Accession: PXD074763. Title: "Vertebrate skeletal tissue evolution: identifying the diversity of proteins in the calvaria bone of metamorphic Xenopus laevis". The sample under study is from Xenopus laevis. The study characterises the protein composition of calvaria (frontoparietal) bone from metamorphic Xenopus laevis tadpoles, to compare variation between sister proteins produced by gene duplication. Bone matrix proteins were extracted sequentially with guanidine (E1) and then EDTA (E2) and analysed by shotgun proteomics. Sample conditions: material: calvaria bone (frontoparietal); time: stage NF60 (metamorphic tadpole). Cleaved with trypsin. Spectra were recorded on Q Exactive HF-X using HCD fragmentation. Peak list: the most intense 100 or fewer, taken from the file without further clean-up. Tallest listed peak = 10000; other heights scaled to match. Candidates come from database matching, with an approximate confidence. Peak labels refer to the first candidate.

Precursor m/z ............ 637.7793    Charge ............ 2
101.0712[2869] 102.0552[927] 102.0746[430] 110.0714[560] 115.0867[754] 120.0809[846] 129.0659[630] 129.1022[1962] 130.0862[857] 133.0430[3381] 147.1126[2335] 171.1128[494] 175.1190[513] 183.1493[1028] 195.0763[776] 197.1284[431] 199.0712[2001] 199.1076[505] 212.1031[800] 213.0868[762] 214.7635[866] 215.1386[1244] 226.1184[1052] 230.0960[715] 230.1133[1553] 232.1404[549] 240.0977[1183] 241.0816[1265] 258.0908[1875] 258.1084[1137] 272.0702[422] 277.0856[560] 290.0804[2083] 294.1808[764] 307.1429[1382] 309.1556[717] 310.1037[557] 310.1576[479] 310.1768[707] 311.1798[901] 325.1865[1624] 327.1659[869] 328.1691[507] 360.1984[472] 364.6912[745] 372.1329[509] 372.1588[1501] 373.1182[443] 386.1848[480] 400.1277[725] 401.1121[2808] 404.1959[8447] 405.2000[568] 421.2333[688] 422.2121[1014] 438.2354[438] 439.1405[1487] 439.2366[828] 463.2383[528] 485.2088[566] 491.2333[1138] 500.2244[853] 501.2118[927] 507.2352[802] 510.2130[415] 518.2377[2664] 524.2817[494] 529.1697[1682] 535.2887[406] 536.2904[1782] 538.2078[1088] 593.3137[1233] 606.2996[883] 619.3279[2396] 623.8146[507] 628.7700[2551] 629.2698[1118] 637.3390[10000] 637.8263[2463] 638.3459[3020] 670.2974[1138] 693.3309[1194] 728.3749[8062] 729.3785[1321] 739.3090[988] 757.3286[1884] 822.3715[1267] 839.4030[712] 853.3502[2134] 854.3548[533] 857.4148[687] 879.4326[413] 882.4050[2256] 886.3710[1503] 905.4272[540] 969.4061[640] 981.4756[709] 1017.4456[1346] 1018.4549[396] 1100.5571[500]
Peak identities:
404.1959 → y3
728.3749 → y6
133.0430 → C(cam) immonium
101.0712 → a1
401.1121 → b3-NH3
518.2377 → y4
628.7700 → prec-H2O²⁺
147.1126 → y1
853.3502 → b7-H2O
290.0804 → internal EC[+57.0215]
129.1022 → y1-H2O
258.0908 → internal PC[+57.0215]
529.1697 → b4-H2O
325.1865 → internal PIN
230.1133 → a2
307.1429 → y2
1017.4456 → y8
729.3785 → y6+i
241.0816 → b2-NH3
240.0977 → b2-H2O
258.1084 → b2
629.2698 → prec-H2O²⁺+i
739.3090 → b6-H2O
102.0552 → E immonium
501.2118 → y4-NH3
130.0862 → y1-NH3
500.2244 → y8-H2O²⁺
212.1031 → internal NP
364.6912 → y6²⁺
400.1277 → b3-H2O
230.0960 → internal PC[+57.0215]-CO
839.4030 → y7-H2O
857.4148 → y7
405.2000 → y3+i
854.3548 → b7-H2O+i
372.1329 → internal NPC[+57.0215]
386.1848 → y3-H2O
102.0746 → a1+i
272.0702 → internal EC[+57.0215]-H2O
1018.4549 → y8+i
What it could be:
* QEC[+57.0215]EPINPC[+57.0215]K, very strong, 99%
Mods: carbamidomethylation on C3 and carbamidomethylation on C9; Backbone bonds with an ion: 7 of 9; Neutral mass: 1273.544 Da; Residues the ladder does not order: Q1-E2, P5-I6
Likely interfering peptide: ELM[+15.9949]ESYM[+15.9949]QGR [z=2] - y1 175.1190, y2 232.1404, y3 360.1984, y4 507.2352, y5 670.2974, y6 757.3286, y7 886.3710